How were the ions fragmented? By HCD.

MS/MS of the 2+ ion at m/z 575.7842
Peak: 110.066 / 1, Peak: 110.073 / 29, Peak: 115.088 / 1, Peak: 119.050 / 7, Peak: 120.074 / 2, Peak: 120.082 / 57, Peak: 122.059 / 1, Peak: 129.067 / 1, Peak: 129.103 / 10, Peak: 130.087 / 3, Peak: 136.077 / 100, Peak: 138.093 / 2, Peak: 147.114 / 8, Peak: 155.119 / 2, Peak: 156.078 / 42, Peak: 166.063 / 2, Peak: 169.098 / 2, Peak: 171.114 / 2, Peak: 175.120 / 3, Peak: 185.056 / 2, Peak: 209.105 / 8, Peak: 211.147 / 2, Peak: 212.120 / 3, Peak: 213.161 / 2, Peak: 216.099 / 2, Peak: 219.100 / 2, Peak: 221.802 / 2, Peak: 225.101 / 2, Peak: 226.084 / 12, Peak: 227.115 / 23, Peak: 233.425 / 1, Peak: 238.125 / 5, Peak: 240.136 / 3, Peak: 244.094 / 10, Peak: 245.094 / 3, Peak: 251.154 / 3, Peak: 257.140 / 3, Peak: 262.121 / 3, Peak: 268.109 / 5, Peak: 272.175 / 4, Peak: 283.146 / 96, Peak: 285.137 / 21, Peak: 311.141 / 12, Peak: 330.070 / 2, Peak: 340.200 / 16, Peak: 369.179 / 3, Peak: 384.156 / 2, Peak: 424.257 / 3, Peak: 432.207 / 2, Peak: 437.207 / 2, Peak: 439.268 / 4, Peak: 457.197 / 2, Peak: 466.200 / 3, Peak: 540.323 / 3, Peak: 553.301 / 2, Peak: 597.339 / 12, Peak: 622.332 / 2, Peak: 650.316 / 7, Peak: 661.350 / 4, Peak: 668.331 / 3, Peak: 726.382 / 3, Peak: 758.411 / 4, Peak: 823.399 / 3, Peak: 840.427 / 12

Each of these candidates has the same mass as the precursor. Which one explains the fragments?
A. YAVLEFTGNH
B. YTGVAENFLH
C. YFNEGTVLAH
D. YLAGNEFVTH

Answer C: YFNEGTVLAH.

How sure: very strong
Annotated peaks:
110.073: H immonium
120.082: F immonium
136.077: Y immonium
156.078: y(1)
209.105: y(2)-H2O
213.161: internal VL
216.099: internal NE-CO
226.084: internal NE-H2O
227.115: y(2)
244.094: internal NE
262.121: internal FN
283.146: a(2)
311.141: b(2)
340.200: y(3)
439.268: y(4)
540.323: y(5)
597.339: y(6)
726.382: y(7)
823.399: y(8)-NH3
840.427: y(8)